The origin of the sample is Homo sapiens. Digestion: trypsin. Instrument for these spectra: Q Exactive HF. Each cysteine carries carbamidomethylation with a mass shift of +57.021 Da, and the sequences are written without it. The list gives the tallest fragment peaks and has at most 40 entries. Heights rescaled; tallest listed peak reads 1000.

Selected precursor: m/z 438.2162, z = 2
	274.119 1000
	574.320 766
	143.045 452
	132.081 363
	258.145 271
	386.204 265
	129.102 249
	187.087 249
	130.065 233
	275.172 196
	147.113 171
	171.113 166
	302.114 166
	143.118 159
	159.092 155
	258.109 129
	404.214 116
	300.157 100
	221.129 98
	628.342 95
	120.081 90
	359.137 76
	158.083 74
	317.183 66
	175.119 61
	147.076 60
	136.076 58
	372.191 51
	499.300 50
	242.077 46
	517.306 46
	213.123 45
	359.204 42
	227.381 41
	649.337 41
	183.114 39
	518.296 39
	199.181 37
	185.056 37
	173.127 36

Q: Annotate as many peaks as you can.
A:
147.113 → y1
275.172 → y2
404.214 → y3
574.320 → y5
302.114 → b2
359.137 → b3
129.102 → y1-H2O
258.145 → y2-NH3
386.204 → y3-H2O
372.191 → y6-NH3(2+)
274.119 → a2
143.118 → int(GI-CO)
171.113 → int(GI)
258.109 → int(EQ)
300.157 → int(GIE)
159.092 → Imm-W

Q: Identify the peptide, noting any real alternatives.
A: DWGIEQK (prob. 99%)

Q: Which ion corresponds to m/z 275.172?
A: Identity of m/z 275.172: y2 - the last 2 residues (QK), charge 1+.